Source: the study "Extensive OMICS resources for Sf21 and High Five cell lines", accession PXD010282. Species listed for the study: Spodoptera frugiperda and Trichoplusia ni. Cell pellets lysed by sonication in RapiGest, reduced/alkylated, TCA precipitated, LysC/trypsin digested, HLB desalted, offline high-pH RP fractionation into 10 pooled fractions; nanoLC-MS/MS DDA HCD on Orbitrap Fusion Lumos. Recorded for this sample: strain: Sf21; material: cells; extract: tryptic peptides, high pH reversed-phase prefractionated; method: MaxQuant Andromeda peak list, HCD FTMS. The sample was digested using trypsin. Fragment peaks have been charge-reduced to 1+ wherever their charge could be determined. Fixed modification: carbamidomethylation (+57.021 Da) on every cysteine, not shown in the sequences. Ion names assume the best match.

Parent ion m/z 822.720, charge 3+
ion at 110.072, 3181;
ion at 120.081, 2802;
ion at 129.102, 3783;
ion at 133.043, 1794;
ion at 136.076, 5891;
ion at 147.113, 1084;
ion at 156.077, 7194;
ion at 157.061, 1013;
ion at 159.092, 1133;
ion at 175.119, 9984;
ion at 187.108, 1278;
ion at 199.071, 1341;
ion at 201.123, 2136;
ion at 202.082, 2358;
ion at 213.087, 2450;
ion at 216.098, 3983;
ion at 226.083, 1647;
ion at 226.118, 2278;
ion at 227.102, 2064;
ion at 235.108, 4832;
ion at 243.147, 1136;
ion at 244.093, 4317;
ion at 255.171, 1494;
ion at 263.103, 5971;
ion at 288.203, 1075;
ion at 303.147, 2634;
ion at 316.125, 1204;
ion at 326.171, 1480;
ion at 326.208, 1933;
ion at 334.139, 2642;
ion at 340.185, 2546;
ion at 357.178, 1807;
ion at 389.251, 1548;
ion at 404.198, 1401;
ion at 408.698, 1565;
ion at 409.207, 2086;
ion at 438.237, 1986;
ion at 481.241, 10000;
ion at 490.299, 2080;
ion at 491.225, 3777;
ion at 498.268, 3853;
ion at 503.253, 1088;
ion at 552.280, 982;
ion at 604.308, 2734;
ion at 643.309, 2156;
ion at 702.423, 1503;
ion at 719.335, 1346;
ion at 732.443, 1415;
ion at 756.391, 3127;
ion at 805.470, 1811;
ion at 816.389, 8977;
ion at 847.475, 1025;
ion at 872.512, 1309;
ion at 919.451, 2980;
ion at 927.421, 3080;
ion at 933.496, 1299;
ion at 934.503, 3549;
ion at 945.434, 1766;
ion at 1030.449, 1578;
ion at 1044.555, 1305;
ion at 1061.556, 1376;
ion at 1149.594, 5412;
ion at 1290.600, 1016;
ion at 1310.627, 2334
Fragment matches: 110.072 Imm-H; 120.081 Imm-F; 136.076 Imm-Y; 156.077 y1; 157.061 b2-H2O; 303.147 y2; 316.125 internal-NSN; 326.171 internal-VEP; 340.185 internal-PEL; 404.198 y3; 408.698 y7 2+; 491.225 y4; 503.253 internal-PELY; 604.308 y5; 643.309 b6; 719.335 y6; 756.391 b7; 816.389 y7; 919.451 b8; 927.421 y8-H2O; 945.434 y8; 1290.600 b12-H2O
Assignment: SSNKPELYSTNSNVEPDISTFH
Chance of being right: 99%
Modified residues: none
Calculated mass: 2465.1347 Da
Explained intensity: 37%
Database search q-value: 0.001
From protein: Polymerase delta-interacting protein 3 isoform X1 (LOC118266647, A0A9R0D0H4)
Protein positions: 349-370
Measured neutral mass: 2465.138 Da
Termini: one end was not made by the enzyme
Order not shown by the fragments: S1-E6, S9-V14